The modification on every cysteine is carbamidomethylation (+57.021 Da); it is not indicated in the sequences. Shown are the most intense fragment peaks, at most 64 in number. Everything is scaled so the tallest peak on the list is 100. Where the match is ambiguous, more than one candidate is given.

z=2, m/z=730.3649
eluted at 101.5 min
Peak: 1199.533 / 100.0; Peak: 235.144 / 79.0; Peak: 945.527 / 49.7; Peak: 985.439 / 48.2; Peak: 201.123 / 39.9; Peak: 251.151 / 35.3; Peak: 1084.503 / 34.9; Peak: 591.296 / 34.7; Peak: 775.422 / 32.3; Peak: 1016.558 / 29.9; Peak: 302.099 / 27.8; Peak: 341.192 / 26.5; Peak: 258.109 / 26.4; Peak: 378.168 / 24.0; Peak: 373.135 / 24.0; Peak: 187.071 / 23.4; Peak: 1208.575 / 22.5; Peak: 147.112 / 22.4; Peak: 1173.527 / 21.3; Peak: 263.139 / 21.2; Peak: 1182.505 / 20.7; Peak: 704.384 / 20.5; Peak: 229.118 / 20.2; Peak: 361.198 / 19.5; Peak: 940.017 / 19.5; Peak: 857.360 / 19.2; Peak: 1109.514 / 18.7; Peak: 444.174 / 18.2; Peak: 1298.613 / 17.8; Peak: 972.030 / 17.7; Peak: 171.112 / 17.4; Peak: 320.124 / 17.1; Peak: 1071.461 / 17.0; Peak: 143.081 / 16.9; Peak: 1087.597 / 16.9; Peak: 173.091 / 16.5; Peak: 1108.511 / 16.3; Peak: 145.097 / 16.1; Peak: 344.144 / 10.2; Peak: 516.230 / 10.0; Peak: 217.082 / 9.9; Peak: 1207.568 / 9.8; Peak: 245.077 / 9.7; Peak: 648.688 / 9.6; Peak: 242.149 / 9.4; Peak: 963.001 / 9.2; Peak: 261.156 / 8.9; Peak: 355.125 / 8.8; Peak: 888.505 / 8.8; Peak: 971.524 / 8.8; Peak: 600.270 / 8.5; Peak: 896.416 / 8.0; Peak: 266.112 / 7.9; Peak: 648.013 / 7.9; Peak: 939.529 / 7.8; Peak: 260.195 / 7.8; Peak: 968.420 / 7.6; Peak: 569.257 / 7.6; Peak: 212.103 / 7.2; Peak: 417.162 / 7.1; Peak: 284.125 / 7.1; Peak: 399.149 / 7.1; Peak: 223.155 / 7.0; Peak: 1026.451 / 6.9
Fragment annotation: 945.527 -> y(9); 591.296 -> y(5); 775.422 -> y(7); 1016.558 -> y(10); 302.099 -> internal ADD; 258.109 -> b(3); 373.135 -> b(4); 147.112 -> y(1); 1182.505 -> b(13)-H2O; 704.384 -> y(6); 444.174 -> b(5); 143.081 -> b(2); 1087.597 -> y(11); 242.149 -> internal AGL; 355.125 -> b(4)-H2O; 888.505 -> y(8); 260.195 -> y(2)
ID: AADDAAGLAISEN(deam)LK
Confidence in the match: very likely
Next best: nothing close
Modifications: deamidation on N13 | Theoretical neutral mass: 1458.7202 Da | Error: -3.4 ppm | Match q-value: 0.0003 | Residues whose order the peaks leave open: S11-N13

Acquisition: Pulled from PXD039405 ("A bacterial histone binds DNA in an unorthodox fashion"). Experimental condition: organism: Bdellovibrio bacteriovorus; material: cells; extract: whole cell extract; method: Q Exactive, HCD, 120 min gradient. Protease used: trypsin. The experiment used HCD for fragmentation.